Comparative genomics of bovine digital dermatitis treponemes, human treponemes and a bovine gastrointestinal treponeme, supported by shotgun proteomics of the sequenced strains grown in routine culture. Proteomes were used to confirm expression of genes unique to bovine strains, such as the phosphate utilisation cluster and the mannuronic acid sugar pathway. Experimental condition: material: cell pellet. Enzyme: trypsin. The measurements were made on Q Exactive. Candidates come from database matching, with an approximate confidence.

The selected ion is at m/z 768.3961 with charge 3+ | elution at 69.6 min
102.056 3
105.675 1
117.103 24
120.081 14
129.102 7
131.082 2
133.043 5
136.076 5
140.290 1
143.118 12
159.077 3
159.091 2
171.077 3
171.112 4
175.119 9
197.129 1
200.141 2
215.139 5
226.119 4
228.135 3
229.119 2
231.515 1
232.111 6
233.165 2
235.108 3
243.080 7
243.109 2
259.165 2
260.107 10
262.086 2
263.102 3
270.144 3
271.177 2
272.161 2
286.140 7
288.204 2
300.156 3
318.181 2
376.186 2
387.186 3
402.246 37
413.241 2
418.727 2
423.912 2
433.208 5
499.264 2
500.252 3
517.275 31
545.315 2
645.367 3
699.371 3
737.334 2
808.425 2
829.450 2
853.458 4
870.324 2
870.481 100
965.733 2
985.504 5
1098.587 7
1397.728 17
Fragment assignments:
102.056  immonium E
120.081  immonium F
131.082  int(TG-CO)
133.043  immonium C(cam)
143.118  int(GL-CO)
159.077  int(TG)
171.112  int(GL)
175.119  y1
200.141  int(NI-CO)
226.119  int(PQ)
228.135  int(NI)
229.119  int(LD)
232.111  a2
235.108  int(DF-CO)
260.107  b2
262.086  int(C(+57.02)T)
263.102  int(DF)
271.177  y2-NH3
272.161  int(TGL)
286.140  int(GLD)
288.204  y2
300.156  int(GLE)
318.181  int(FLG)
376.186  int(LDF)
387.186  int(TGLD)
402.246  y3
413.241  int(LGLE)
433.208  int(GLDF)
499.264  y4-H2O
500.252  y4-NH3
517.275  y4
645.367  y5
699.371  y12^2
829.450  y14^2
853.458  y7-NH3
870.481  y7
985.504  y8
1098.587  y9
1397.728  y12
Best match: VC(+57.02)TGLDFLGLEIDPQKN(+0.98)NIR
Match probability: 0.50
Runners-up: VC(+57.02)TGLDFLGLEIDPQKNN(+0.98)IR, 0.50
Observed mass: 2302.166 Da